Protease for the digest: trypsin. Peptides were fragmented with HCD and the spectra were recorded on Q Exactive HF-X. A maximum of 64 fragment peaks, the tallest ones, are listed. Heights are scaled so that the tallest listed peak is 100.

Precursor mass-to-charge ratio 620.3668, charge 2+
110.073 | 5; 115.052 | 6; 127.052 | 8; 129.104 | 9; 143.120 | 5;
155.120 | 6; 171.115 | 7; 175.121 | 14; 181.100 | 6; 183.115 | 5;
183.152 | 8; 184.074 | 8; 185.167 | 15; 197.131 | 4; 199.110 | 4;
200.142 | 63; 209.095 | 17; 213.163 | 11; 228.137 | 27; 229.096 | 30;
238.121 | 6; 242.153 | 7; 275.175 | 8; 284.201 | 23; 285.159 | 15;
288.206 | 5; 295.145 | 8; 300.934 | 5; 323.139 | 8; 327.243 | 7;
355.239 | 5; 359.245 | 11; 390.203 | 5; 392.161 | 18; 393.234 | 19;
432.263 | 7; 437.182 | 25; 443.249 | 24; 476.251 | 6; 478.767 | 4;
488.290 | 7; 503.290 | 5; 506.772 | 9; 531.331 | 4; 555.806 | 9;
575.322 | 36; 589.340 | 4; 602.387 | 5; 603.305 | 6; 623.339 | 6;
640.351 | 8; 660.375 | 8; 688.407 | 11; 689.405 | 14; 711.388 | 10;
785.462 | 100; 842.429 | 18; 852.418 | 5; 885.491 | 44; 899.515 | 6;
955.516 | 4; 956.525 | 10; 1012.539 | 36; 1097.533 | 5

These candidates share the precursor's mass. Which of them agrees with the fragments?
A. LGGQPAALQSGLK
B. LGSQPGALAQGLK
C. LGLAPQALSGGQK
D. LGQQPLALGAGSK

Select C (LGLAPQALSGGQK).

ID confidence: high, 99%
Fragment annotation: 885.491 is y9, 443.249 is y9++, 284.201 is b3, 956.525 is y10, 129.104 is y1-H2O, 275.175 is y2, 660.375 is y7, 327.243 is a4, 171.115 is b2, 476.251 is y5, 355.239 is b4, 143.120 is a2, 478.767 is y10++, 589.340 is y6
Likely also present: NIGIMAHIDAGK, charge 2, m/z 620.34; its peaks: 228.137 is b2, 285.159 is b3, 390.203 is y4, 503.290 is y5, 640.351 is y6, 711.388 is y7, 842.429 is y8, 955.516 is y9, 1012.539 is y10